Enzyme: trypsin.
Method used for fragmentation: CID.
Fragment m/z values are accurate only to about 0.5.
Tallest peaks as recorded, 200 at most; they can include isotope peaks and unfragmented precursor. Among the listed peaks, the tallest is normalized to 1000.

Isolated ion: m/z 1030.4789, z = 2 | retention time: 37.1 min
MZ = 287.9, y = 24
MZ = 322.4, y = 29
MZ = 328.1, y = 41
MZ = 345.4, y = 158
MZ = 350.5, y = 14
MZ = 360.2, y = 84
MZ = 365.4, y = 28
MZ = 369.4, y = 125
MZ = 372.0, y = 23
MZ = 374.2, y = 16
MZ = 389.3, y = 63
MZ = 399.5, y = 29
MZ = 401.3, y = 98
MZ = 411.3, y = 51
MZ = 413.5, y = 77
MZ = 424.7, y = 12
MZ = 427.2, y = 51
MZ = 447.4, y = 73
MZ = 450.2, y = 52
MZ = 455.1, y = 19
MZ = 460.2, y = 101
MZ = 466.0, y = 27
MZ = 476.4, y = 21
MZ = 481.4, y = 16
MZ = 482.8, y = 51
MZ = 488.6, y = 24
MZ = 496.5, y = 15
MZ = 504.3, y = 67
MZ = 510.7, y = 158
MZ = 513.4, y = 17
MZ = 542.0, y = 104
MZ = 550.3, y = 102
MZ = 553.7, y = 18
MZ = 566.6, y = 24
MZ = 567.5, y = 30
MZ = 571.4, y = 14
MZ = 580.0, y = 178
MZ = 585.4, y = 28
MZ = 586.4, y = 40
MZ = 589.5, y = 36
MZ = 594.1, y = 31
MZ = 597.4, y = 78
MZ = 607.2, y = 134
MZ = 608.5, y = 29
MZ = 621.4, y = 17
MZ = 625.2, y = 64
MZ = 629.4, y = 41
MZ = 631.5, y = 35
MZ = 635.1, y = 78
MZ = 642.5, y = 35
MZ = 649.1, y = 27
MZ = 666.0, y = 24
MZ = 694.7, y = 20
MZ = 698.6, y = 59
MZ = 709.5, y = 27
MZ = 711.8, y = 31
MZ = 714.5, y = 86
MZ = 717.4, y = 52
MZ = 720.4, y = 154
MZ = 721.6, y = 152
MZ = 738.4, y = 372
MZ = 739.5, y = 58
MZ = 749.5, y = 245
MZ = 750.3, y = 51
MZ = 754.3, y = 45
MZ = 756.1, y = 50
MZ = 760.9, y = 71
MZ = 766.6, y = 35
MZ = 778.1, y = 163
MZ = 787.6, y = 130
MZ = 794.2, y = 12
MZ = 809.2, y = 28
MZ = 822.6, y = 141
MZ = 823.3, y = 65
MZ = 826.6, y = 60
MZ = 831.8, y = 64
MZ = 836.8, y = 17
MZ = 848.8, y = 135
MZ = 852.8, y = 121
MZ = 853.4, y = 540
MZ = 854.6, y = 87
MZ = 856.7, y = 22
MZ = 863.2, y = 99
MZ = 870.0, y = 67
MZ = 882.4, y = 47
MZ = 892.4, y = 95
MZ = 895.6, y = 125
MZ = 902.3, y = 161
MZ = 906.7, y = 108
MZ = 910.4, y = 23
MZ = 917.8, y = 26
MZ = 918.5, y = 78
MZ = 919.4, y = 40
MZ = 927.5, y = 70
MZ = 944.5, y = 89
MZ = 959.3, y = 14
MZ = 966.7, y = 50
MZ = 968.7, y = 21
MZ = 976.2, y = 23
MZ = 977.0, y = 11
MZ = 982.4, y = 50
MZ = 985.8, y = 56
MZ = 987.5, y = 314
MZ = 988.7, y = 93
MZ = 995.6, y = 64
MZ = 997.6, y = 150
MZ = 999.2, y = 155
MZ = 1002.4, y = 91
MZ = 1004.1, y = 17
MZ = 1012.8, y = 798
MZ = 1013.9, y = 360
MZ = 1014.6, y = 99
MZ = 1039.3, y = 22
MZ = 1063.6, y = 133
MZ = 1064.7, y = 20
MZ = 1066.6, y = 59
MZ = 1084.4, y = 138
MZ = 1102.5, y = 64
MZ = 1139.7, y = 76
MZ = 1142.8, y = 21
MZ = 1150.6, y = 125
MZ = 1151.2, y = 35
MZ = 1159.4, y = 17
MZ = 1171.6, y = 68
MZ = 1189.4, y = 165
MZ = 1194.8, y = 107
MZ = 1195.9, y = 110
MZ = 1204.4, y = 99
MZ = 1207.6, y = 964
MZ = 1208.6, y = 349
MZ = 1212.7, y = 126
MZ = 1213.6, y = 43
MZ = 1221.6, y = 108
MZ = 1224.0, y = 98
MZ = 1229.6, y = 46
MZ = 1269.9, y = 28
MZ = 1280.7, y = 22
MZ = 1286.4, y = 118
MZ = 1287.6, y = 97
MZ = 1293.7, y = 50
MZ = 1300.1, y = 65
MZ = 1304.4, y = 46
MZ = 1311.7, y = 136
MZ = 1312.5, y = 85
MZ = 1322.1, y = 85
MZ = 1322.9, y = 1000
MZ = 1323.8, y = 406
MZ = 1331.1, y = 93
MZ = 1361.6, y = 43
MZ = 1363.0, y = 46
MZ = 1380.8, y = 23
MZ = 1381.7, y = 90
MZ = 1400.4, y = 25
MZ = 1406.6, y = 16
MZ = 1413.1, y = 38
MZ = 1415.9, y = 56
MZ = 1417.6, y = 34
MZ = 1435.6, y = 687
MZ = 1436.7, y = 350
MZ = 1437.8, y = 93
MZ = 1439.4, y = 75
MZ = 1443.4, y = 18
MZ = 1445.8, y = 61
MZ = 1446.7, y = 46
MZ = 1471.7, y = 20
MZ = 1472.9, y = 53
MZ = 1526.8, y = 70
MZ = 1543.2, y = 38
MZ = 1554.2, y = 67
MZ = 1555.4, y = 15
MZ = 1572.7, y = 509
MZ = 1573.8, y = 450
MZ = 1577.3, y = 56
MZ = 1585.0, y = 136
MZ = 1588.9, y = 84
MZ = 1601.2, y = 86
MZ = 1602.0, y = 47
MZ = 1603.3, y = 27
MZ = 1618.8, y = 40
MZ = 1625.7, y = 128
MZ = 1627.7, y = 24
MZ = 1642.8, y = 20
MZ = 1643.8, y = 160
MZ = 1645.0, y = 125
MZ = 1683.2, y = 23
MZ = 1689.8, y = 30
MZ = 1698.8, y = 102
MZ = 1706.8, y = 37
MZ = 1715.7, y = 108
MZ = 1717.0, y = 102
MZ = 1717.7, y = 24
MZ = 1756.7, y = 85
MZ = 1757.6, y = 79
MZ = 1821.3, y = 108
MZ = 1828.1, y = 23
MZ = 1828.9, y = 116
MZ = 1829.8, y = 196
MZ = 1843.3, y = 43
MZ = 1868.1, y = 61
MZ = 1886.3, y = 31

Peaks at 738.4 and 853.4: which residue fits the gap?
The spacing of 115.0 matches aspartate (D), whose residue mass is 115.0.

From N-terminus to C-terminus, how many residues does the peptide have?
The peptide has 19 residues.

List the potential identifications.
* ATMLAHLDGSSQVC[Carbamidomethyl]EDIGR, confident

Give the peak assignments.
  345.4 y3
  389.3 a4
  460.2 y4
  571.4 y5-H2O
  597.4 a6
  720.4 b7-H2O
  738.4 b7
  739.5 b7 13C
  749.5 y6
  750.3 y6 13C
  778.1 y14-H2O²⁺
  822.6 y15²⁺
  853.4 b8
  854.6 b8 13C
  892.4 b9-H2O
  910.4 b9
  944.5 y17²⁺
  997.6 b10
  1063.6 y9
  1064.7 y9 13C
  1066.6 b11-H2O
  1084.4 b11
  1150.6 y10
  1207.6 y11
  1208.6 y11 13C
  1212.7 b12
  1213.6 b12 13C
  1293.7 b13-H2O
  1311.7 b13
  1312.5 b13 13C
  1435.6 y13
  1436.7 y13 13C
  1471.7 b14
  1572.7 y14
  1573.8 y14 13C
  1625.7 y15-H2O
  1643.8 y15
  1645.0 y15 13C
  1698.8 b16-NH3
  1715.7 b16
  1756.7 y16
  1757.6 y16 13C
  1828.9 b17